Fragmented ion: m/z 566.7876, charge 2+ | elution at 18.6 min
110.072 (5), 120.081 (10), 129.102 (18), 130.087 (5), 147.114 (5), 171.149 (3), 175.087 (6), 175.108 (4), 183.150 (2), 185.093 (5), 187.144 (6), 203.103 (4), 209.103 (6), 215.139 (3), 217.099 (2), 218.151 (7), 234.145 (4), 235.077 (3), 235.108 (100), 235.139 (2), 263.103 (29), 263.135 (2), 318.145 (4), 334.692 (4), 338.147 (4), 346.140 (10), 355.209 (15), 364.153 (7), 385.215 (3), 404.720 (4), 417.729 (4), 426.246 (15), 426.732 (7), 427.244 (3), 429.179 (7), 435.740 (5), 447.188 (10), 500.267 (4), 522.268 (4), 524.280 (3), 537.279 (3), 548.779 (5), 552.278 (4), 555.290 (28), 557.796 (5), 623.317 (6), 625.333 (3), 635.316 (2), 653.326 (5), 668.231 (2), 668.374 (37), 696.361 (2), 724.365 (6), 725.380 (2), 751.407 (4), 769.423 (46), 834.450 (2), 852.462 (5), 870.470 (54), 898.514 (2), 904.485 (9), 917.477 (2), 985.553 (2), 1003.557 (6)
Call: DFTTLEAHAK, firm
Chemical formula: C50H77N13O17
Error: +4.1 ppm
Precursor neutral mass: 1131.561 Da
Order taken from the database: D1-F2
Labelled peaks:
- a2+, 235.108
- y8+, 870.470
- y7+, 769.423
- y6+, 668.374
- b2+, 263.103
- y5+, 555.290
- y1-H2O+, 129.102
- y4+, 426.246
- y3+, 355.209
- immonium F, 120.081
- b3-H2O+, 346.140
- b4-H2O+, 447.188
- y2+, 218.151
- b3+, 364.153
- y8-H2O++, 426.732
- int(TL-CO), 187.144
- int(AH), 209.103
- y8++, 435.740
- y8-H2O+, 852.462
- int(TT-H2O), 185.093
- y1+, 147.114
- immonium H, 110.072
- y1-NH3+, 130.087
- y6++, 334.692
- int(TT-CO), 175.108
- int(EAH), 338.147
- y7-H2O+, 751.407
- int(TT), 203.103
- y9-H2O++, 500.267
- y5-H2O+, 537.279
- y7++, 385.215
- int(TL), 215.139

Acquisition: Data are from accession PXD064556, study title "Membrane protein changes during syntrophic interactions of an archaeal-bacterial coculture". Species listed for the study: Nitratidesulfovibrio vulgaris str. Hildenborough and Methanococcus maripaludis S2. Experimental condition: treatment: monoculture; material: whole cells; medium: CCMA medium, anaerobic, 37 °C; time: stationary phase. The protease here was trypsin. Instrument: Orbitrap Exploris 480, HCD.